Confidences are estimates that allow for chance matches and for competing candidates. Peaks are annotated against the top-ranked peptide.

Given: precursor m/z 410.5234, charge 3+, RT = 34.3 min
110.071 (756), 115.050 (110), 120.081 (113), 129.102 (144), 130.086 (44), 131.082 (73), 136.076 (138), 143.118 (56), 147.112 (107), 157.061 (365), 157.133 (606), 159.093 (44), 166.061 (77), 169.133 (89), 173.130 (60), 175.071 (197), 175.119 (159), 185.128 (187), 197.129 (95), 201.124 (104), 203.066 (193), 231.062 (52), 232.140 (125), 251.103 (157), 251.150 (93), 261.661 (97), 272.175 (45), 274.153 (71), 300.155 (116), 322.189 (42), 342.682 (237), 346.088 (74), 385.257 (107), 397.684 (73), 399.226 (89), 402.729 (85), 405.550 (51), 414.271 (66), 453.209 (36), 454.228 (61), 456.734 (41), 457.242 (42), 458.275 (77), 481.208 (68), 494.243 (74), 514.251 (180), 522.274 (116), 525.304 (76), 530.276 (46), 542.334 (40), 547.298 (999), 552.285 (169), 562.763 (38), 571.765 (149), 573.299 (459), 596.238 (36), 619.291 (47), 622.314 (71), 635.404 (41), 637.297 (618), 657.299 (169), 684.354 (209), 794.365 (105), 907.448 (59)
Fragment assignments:
- y1 +R, 175.119
- y2 +F, 322.189
- y4 +PQ, 547.298
- y4²⁺, 274.153
- y5 +H, 684.354
- y5²⁺, 342.682
- y6²⁺ +I, 399.226
- y7²⁺ +D, 456.734
- y8²⁺ +D, 514.251
- y9²⁺ +D, 571.765
- b2 +SD, 203.066
- y4-NH3, 530.276
- y9-H2O²⁺, 562.763
- a2, 175.071
- int DDD, 346.088
- imm H, 110.071
- imm F, 120.081
First choice: SDDDIHPQFR
Posterior probability: 99%
Modified residues: none
Formula: C52H76N16O19
Theoretical neutral mass: 1228.5473 Da
Matched intensity: 39%
Bonds covered: 8 of 9
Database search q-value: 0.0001
Neutral mass: 1228.548 Da
Residues the ladder does not order: P7-Q8

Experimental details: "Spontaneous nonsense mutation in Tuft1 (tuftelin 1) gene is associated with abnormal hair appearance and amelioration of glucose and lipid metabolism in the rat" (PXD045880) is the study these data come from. The specimen is from Rattus norvegicus. Experimental condition: strain: BXH6 recombinant inbred; material: liver; genotype: Tuft1 nonsense mutant. Digestion enzyme: trypsin. Instrument: Orbitrap Exploris 480 (fragmentation by HCD).